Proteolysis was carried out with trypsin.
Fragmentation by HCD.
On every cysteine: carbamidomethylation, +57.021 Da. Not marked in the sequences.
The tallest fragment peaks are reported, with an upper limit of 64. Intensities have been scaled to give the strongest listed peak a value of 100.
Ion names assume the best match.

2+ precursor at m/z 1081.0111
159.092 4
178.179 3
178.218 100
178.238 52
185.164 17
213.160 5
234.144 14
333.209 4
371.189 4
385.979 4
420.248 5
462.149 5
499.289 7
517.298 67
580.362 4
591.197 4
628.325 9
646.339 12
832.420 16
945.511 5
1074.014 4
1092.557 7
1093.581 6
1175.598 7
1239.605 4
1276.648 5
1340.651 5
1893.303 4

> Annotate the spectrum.
m/z 159.092: immonium W
m/z 185.164: a2
m/z 213.160: b2
m/z 234.144: y2
m/z 333.209: y3
m/z 371.189: int PSVS
m/z 420.248: y4
m/z 499.289: y5-H2O
m/z 517.298: y5
m/z 628.325: y6-H2O
m/z 646.339: y6
m/z 832.420: y7
m/z 945.511: y8
m/z 1092.557: y9
m/z 1239.605: y10
m/z 1276.648: y11-CH4SO
m/z 1340.651: y11

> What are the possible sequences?
LVSGSDDFTM[+15.9949]FLWEPSVSK
Probability: 99%

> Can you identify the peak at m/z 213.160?
The m/z 213.160 peak is b2, meaning the first 2 residues (LV), charge 1+.

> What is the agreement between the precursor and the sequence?
With a calculated m/z of 1081.0115, the error comes to -0.4 ppm.

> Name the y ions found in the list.
y2, y3, y4, y5, y6, y7, y8, y9, y10 and y11.